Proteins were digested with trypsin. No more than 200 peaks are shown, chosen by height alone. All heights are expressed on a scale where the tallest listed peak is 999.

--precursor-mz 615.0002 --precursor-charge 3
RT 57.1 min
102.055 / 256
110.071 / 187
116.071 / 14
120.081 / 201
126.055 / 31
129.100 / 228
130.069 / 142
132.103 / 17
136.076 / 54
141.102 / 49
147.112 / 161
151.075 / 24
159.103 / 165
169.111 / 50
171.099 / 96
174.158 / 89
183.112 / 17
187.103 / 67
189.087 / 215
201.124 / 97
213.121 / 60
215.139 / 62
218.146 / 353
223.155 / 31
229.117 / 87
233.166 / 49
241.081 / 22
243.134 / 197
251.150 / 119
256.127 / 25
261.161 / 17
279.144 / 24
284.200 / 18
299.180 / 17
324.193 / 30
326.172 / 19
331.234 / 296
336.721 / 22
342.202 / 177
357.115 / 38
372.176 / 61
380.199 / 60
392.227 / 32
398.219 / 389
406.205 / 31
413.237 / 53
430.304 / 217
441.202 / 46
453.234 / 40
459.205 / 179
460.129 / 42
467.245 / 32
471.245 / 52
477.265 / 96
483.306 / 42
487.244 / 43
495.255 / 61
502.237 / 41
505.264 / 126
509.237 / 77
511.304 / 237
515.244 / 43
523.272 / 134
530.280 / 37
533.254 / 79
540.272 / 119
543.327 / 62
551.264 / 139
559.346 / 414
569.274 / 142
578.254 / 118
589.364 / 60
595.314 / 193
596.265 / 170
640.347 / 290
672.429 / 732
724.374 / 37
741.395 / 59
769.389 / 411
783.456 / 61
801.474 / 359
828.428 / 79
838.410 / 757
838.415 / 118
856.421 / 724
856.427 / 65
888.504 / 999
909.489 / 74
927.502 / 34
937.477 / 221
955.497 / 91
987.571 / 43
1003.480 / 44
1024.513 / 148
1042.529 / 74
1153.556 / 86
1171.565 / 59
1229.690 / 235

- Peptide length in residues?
  Residues: 16.

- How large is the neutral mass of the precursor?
  Mass (neutral) 1841.979 Da, computed as (m/z − 1.00728) × 3.

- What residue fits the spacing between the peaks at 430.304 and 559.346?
  The spacing of 129.042 matches glutamate (E), whose residue mass is 129.043.

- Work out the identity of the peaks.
  y1 +K = 147.112, y3 +LA = 331.234, y4 +V = 430.304, y5 +E = 559.346, y6 +L = 672.429, y6²⁺ = 336.721, y7 +E = 801.474, y8 +S = 888.504, y9 +V = 987.571, b2 +FI = 261.161, b3 +H = 398.219, b4 +L = 511.304, b5 +E = 640.347, b6 +E = 769.389, b7 +S = 856.421, b8 +V = 955.497, b9 +S = 1042.529, b10 +E = 1171.565, y2-NH3 = 201.124, y7-H2O = 783.456, b7-H2O = 838.410, b8-H2O = 937.477, b9-H2O = 1024.513, b10-H2O = 1153.556, a2 = 233.166, a4 = 483.306, a6 = 741.395, a7 = 828.428, int(LE-CO) = 215.139, int(IH-CO) = 223.155, int(EV) = 229.117, int(LE) = 243.134, int(IH) = 251.150, int(VLA) = 284.200, int(LEV-H2O) = 324.193, int(LEV) = 342.202, int(LEE) = 372.176, int(EVLA) = 413.237, int(ELEV) = 471.245, int(HLEE) = 509.237, immonium E = 102.055, immonium H = 110.071, immonium F = 120.081

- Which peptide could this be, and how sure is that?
  - FIHLEESVSELEVLAK, probability 99%

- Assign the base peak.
  m/z 888.504 is y8: the last 8 residues (SELEVLAK), charge 1+.

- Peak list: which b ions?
  b2, b3, b4, b5, b6, b7, b8, b9 and b10.

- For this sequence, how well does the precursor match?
  m/z (calc) = 614.9998; error = +0.7 ppm.

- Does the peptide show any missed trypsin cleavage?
  None.